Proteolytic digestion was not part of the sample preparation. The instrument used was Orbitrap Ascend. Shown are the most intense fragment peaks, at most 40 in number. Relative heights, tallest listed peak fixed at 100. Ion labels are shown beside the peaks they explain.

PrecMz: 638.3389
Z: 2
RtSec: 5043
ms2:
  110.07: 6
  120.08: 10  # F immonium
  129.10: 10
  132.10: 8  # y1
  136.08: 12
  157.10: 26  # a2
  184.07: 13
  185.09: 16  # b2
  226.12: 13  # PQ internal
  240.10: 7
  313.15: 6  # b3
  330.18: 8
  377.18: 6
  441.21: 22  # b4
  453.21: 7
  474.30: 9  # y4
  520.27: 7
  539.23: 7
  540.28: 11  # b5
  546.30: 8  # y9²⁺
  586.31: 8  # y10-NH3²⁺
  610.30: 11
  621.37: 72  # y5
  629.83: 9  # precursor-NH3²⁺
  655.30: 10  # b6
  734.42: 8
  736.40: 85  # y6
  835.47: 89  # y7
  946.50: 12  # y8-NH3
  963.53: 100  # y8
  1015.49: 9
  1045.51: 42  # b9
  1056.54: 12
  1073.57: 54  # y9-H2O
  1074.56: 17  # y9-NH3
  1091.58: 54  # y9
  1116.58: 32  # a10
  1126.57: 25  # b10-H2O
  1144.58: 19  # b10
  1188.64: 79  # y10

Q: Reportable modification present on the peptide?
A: No, there is none to report.

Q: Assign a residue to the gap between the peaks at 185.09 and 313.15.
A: The separation is 128.06, consistent with glutamine (Q) at residue mass 128.06.

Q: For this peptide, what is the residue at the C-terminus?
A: L/I, that is, leucine or isoleucine.

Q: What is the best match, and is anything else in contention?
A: SPQQVDFRSVL
Match confidence: 99%

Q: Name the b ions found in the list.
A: b2, b3, b4, b5, b6, b9 and b10.

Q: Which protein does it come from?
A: Myosin light chain kinase, smooth muscle (MYLK, Q15746), residues 947 to 957.